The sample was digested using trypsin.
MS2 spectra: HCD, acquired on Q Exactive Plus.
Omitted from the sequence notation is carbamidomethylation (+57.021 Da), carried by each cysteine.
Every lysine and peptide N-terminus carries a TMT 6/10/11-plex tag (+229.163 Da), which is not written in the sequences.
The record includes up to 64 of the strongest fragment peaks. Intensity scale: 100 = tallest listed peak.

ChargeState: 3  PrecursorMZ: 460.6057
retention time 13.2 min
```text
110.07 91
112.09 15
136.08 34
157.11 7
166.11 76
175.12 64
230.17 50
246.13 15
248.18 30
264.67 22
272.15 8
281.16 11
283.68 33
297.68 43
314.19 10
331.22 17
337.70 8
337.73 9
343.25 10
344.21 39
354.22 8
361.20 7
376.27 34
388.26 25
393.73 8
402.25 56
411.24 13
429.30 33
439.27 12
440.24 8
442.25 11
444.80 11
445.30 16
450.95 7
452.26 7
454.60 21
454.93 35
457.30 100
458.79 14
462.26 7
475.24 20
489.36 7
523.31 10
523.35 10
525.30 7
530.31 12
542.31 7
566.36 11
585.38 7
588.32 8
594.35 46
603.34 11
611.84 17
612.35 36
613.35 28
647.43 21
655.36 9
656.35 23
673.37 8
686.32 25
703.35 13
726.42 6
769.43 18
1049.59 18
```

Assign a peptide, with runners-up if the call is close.
NIHLNLDRR
Chance of being right: 99%

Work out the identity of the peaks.
imm. H: 110.07
imm. R-NH3: 112.09
y1-H2O: 157.11
y2++: 166.11
y1: 175.12
whole tag: 230.17
b3++: 297.68
y2-NH3: 314.19
y2: 331.22
b1: 344.21
b4++: 354.22
y6++: 393.73
b5++: 411.24
a2: 429.30
p-H2O+++: 454.60
p-NH3+++: 454.93
b2: 457.30
y7++: 462.26
b7++: 525.30
y4-NH3: 542.31
a3: 566.36
b3: 594.35
y5-H2O: 655.36
y5-NH3: 656.35
y5: 673.37
y6-NH3: 769.43
b7: 1049.59

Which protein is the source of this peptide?
Putative RNA binding protein (CTHT_0073330, G0SHT8, Chaetomium thermophilum), residues 82 to 90.